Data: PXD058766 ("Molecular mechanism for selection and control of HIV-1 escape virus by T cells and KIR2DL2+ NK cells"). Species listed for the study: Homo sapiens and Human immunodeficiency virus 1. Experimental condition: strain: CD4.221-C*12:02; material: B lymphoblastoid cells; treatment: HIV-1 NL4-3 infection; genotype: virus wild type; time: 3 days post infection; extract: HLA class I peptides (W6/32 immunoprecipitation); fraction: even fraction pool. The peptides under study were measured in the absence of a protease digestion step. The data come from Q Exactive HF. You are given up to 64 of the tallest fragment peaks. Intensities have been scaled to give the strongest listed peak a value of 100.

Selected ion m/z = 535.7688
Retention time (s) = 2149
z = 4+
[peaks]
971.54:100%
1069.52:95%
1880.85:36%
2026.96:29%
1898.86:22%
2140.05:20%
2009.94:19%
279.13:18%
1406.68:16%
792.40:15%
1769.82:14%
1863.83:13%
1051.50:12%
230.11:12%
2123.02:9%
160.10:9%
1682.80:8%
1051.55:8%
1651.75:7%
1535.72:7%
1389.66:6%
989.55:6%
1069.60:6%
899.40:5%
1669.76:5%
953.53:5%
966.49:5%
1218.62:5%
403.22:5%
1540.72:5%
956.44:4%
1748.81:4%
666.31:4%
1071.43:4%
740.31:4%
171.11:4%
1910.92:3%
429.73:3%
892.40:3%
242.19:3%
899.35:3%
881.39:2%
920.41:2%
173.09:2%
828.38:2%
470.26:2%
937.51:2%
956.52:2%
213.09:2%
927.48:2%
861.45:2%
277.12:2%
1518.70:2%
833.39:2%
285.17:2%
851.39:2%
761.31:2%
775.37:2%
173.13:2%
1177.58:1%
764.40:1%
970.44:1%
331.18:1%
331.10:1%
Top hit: LKESFEGMKMRSTKQEPN
How sure: 90%
Competing matches: n/a
Modifications: none
Formula: C90H150N26O30S2
Precursor mass error: +0.4 ppm
Backbone bonds with an ion: 8 of 17
Measured neutral mass: 2139.046 Da
Residues the ladder does not order: G7-M8, K9-E16, P17-N18
Annotated peaks:
  230.11 y2
  1218.62 y10
  1406.68 y12
  1535.72 y13
  1682.80 y14
  1769.82 y15
  1898.86 y16
  2026.96 y17
  242.19 b2
  1910.92 b16
  213.09 y2-NH3
  1389.66 y12-NH3
  1518.70 y13-NH3
  833.39 y14-NH3++
  1880.85 y16-H2O
  2009.94 y17-NH3
  2140.05 parent